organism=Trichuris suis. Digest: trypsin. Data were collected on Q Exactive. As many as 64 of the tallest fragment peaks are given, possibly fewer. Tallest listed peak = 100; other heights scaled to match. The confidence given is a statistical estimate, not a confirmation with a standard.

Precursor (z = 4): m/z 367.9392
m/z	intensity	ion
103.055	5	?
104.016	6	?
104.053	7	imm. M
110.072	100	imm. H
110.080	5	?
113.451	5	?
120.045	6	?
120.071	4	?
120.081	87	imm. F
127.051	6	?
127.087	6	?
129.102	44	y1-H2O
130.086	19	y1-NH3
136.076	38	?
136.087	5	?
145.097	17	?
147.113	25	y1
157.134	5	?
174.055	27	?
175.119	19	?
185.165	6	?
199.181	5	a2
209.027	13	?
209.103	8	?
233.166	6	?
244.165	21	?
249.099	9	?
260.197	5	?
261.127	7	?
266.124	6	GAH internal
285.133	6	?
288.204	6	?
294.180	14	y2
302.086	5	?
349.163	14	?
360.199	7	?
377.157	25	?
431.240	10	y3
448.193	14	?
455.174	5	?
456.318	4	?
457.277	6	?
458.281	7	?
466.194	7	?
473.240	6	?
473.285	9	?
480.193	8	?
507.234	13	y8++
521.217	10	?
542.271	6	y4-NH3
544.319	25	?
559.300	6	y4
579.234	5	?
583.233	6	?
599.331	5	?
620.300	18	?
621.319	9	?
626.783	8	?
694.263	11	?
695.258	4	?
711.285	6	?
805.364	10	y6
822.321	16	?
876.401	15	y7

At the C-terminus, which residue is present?
Lysine [K].

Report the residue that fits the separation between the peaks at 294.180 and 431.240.
The difference is 137.060, which corresponds to histidine (H), residue mass 137.059.

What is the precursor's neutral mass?
(m/z − 1.00728) × 4 = 1467.728 Da.

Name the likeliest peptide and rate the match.
LLTGAHAMDQHFK, very strong, 99%

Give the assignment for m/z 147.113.
The signal at m/z 147.113 corresponds to y1, namely the last residue (K), charge 1+.